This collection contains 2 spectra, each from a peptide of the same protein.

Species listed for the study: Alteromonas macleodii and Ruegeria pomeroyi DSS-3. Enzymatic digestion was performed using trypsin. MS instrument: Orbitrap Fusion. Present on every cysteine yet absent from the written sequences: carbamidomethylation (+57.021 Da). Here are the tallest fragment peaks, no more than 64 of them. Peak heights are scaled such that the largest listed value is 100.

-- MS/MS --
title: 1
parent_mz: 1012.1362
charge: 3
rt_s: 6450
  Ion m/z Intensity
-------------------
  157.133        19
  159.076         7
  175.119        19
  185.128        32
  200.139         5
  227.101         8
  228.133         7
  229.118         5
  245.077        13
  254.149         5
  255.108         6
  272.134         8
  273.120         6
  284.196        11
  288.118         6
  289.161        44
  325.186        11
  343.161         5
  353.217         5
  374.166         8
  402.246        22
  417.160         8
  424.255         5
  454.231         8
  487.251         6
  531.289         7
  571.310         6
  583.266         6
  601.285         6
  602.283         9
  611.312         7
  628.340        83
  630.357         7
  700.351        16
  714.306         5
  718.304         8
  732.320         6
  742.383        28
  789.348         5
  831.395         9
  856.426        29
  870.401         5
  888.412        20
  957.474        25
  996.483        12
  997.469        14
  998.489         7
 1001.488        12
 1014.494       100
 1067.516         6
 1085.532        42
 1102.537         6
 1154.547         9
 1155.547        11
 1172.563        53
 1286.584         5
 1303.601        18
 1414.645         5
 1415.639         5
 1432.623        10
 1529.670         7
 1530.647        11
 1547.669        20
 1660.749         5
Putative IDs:
  ALVSAEEMGITSANIDEMSAGTNNPEINR - high
Peak identities: 157.13 -> a2; 159.08 -> internal SA; 175.12 -> y1; 185.13 -> b2; 200.14 -> internal NI-CO; 227.10 -> internal PE; 228.13 -> internal NI; 229.12 -> internal ID; 245.08 -> internal DE; 255.11 -> internal SAN-H2O; 272.13 -> y2-NH3; 273.12 -> internal SAN; 284.20 -> b3; 288.12 -> internal SAE; 289.16 -> y2; 343.16 -> internal NID; 353.22 -> b4-H2O; 374.17 -> internal TSAN; 402.25 -> y3; 417.16 -> internal SAEE; 424.26 -> b5-H2O; 454.23 -> internal NPEI; 531.29 -> y4; 571.31 -> b6; 611.31 -> y5-NH3; 628.34 -> y5; 700.35 -> b7; 742.38 -> y6; 831.40 -> b8; 856.43 -> y7; 870.40 -> b9-H2O; 888.41 -> b9; 957.47 -> y8; 996.48 -> y9-H2O; 997.47 -> y9-NH3; 1001.49 -> b10; 1014.49 -> y9; 1067.52 -> y10-H2O; 1085.53 -> y10; 1102.54 -> b11; 1154.55 -> y11-H2O; 1155.55 -> y11-NH3; 1172.56 -> y11; 1286.58 -> y12-NH3; 1303.60 -> y12; 1414.65 -> y13-H2O; 1415.64 -> y13-H2O 13C; 1529.67 -> y14-H2O; 1530.65 -> y14-NH3; 1547.67 -> y14; 1660.75 -> y15

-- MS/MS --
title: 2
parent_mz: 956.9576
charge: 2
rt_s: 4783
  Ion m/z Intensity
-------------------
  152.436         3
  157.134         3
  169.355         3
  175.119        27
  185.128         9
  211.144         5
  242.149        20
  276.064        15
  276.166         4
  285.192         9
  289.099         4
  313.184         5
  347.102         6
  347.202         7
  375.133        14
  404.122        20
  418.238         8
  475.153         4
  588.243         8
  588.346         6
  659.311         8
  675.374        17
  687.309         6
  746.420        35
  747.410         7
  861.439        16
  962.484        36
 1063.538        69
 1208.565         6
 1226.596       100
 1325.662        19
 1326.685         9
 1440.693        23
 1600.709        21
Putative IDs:
  LAGACDVYTTDASGLAATR - high
Peak identities: 157.13 -> a2; 175.12 -> y1; 185.13 -> b2; 242.15 -> b3; 276.06 -> internal CD; 276.17 -> y2; 285.19 -> a4; 313.18 -> b4; 347.10 -> internal ACD; 347.20 -> y3; 375.13 -> internal CDV; 404.12 -> internal GACD; 418.24 -> y4; 588.24 -> b6; 588.35 -> y6; 659.31 -> a7; 675.37 -> y7; 687.31 -> b7; 746.42 -> y8; 861.44 -> y9; 962.48 -> y10; 1063.54 -> y11; 1226.60 -> y12; 1325.66 -> y13; 1440.69 -> y14; 1600.71 -> y15

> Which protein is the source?
Glutamate/glutamine/aspartate/asparagine ABC transporter, periplasmic substrate-binding protein (SPO0519, Q5LW24, Ruegeria pomeroyi).

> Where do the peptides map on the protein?
LAGACDVYTTDASGLAATR (227-245), ALVSAEEMGITSANIDEMSAGTNNPEINR (287-315).

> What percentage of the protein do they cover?
48 of its 380 residues (13%).